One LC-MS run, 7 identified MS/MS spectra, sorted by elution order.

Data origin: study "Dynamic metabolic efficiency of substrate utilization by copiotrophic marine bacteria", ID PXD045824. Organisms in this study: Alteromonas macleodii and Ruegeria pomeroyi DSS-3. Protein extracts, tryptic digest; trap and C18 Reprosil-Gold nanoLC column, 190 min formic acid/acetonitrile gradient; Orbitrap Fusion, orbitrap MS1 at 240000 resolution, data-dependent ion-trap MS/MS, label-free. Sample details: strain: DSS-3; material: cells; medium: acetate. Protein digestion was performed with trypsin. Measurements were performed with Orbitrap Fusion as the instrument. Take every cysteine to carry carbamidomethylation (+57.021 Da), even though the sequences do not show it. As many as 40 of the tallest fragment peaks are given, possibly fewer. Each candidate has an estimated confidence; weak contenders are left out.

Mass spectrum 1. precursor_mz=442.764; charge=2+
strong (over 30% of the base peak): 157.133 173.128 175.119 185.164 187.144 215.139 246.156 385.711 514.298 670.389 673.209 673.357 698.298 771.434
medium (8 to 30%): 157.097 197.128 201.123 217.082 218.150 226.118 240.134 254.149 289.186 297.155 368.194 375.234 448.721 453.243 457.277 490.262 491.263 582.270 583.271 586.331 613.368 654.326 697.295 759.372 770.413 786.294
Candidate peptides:
1. ITGVGPAAAK (prob. 0.99)
Formula: C39H69N11O12 | Calculated monoisotopic mass: 883.5127 Da | Bond coverage: 7 of 9 | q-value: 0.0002 | Organism: Ruegeria pomeroyi | Measured neutral mass: 883.513 Da
Fragment annotation: 157.10 int(GV), 187.14 a(2), 197.13 b(2)-H2O, 201.12 y(2)-NH3, 215.14 b(2), 218.15 y(2), 226.12 int(GPA), 240.13 int(PAA), 254.15 b(3)-H2O, 289.19 y(3), 297.16 int(GPAA), 457.28 y(5), 514.30 y(6), 613.37 y(7), 670.39 y(8), 771.43 y(9)

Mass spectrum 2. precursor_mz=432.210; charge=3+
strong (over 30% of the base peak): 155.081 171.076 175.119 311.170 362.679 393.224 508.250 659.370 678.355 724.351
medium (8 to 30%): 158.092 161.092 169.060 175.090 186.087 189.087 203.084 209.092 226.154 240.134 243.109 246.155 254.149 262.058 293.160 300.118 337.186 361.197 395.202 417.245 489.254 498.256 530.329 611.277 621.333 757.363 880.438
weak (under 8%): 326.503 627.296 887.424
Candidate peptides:
1. STEPGVPEHWR (prob. 0.99)
Formula: C57H83N17O18 | Calculated monoisotopic mass: 1293.6102 Da | Bond coverage: 8 of 10 | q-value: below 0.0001 | Organism: Ruegeria pomeroyi | Measured neutral mass: 1293.608 Da
Fragment annotation: 158.09 y(1)-NH3, 161.09 a(2), 171.08 b(2)-H2O, 175.12 y(1), 189.09 b(2), 254.15 int(PGV), 300.12 b(3)-H2O, 326.50 y(8)+++, 361.20 y(2), 362.68 y(5)++, 489.25 y(8)++, 498.26 y(3), 627.30 y(4), 724.35 y(5), 880.44 y(7)
Likely interfering peptide: ANGIDFAR, 2+, precursor 432.22. Ions: 186.09 b(2), 243.11 b(3), 246.16 y(2), 393.22 y(3), 508.25 y(4), 621.33 y(5), 678.36 y(6)

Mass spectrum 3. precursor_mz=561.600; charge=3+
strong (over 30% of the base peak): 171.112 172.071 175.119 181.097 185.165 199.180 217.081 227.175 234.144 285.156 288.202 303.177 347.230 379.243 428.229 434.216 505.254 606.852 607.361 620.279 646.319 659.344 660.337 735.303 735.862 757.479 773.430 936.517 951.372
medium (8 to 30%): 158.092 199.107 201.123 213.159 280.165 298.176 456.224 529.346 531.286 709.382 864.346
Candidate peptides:
1. LIAMGFVSEDDAMGAR (prob. 0.99)
Formula: C71H115N19O24S2 | Calculated monoisotopic mass: 1681.7804 Da | Bond coverage: 9 of 15 | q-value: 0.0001 | Organism: Ruegeria pomeroyi | Measured neutral mass: 1681.778 Da
Fragment annotation: 158.09 y(1)-NH3, 175.12 y(1), 199.18 a(2), 227.18 b(2), 303.18 y(3), 434.22 y(4), 505.25 y(5), 620.28 y(6), 735.30 y(7), 864.35 y(8), 951.37 y(9)

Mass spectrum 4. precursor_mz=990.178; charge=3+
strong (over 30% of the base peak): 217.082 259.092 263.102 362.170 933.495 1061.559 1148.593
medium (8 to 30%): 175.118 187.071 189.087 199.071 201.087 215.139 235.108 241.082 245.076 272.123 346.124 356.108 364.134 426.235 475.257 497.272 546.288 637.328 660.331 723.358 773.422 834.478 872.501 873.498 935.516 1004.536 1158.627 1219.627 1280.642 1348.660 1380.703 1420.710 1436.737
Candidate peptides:
1. VLHSGVGAITETDVGLAEASGAPIMGFNVR (prob. 0.90)
Formula: C129H210N36O42S | Calculated monoisotopic mass: 2967.5124 Da | Bond coverage: 12 of 29 | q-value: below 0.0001 | Organism: Ruegeria pomeroyi | Measured neutral mass: 2967.512 Da
Fragment annotation: 175.12 y(1), 272.12 int(DVG), 346.12 int(ETD), 723.36 y(6), 834.48 b(9), 933.50 y(8), 935.52 b(10), 1004.54 y(9), 1061.56 y(10), 1148.59 y(11), 1219.63 y(12), 1280.64 b(13), 1348.66 y(13), 1436.74 b(15)
Likely interfering peptide: DFVIANISAPSGLAASAAEEEDEEGESEE, 3+, precursor 989.43. Ions: 263.10 b(2), 362.17 b(3), 364.13 y(3), 475.26 b(4), 546.29 b(5), 660.33 b(6), 773.42 b(7)

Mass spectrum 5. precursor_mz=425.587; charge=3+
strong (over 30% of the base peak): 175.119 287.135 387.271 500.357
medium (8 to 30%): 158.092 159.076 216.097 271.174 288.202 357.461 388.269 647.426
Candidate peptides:
1. SAGAILDFLVLR (prob. 0.99)
Formula: C59H99N15O16 | Calculated monoisotopic mass: 1273.7394 Da | Bond coverage: 8 of 11 | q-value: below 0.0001 | Organism: Ruegeria pomeroyi | Measured neutral mass: 1273.739 Da
Fragment annotation: 158.09 y(1)-NH3, 159.08 b(2), 175.12 y(1), 216.10 b(3), 271.17 y(2)-NH3, 287.14 b(4), 288.20 y(2), 387.27 y(3), 500.36 y(4), 647.43 y(5)

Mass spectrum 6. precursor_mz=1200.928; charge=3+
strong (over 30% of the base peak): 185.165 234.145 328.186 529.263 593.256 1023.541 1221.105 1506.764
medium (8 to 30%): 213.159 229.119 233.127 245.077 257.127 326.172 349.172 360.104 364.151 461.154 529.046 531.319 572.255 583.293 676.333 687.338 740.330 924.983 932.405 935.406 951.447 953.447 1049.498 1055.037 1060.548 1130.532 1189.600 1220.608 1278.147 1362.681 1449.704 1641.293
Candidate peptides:
1. VIDEDTFDLITTEPYPLVLHTATYIFPM[+15.9949]DSK (prob. 0.90)
Formula: C166H250N34O53S | Calculated monoisotopic mass: 3599.7633 Da | Bond coverage: 11 of 30 | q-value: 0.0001 | Organism: Ruegeria pomeroyi | Measured neutral mass: 3599.762 Da
Fragment annotation: 185.17 a(2), 213.16 b(2), 229.12 int(ID), 234.15 y(2), 245.08 int(DE), 328.19 b(3), 349.17 y(3), 360.10 int(DED), 364.15 int(DTF), 461.15 int(DEDT), 529.26 y(5)-CH4SO, 572.26 b(5), 593.26 y(5), 676.33 y(6)-CH4SO, 740.33 y(6), 924.98 y(16)++, 935.41 b(8), 1055.04 y(18)++, 1220.61 y(21)++, 1221.11 y(21)++ 13C, 1506.76 y(26)-NH3++

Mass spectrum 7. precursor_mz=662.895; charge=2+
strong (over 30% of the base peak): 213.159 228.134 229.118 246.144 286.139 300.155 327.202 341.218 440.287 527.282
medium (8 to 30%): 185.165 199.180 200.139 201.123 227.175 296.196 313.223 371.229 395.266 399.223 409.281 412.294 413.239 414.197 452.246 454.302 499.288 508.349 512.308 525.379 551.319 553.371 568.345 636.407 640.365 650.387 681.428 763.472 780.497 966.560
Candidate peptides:
1. VLNLIGAVADILN (prob. 0.99)
Formula: C60H105N15O18 | Calculated monoisotopic mass: 1323.7762 Da | Bond coverage: 8 of 12 | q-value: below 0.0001 | Organism: Ruegeria pomeroyi | Measured neutral mass: 1323.775 Da
Fragment annotation: 185.17 a(2), 199.18 int(LI-CO), 213.16 b(2), 227.18 int(LI), 228.13 y(2)-H2O, 229.12 y(2)-NH3, 246.14 y(2), 286.14 int(VAD), 300.16 int(ADI), 327.20 b(3), 341.22 y(3)-H2O, 399.22 int(VADI), 412.29 a(4), 413.24 int(ADIL), 440.29 b(4), 454.30 int(LNLI), 527.28 y(5)-H2O, 553.37 b(5), 681.43 b(7), 763.47 b(8)-NH3, 780.50 b(8), 966.56 b(10)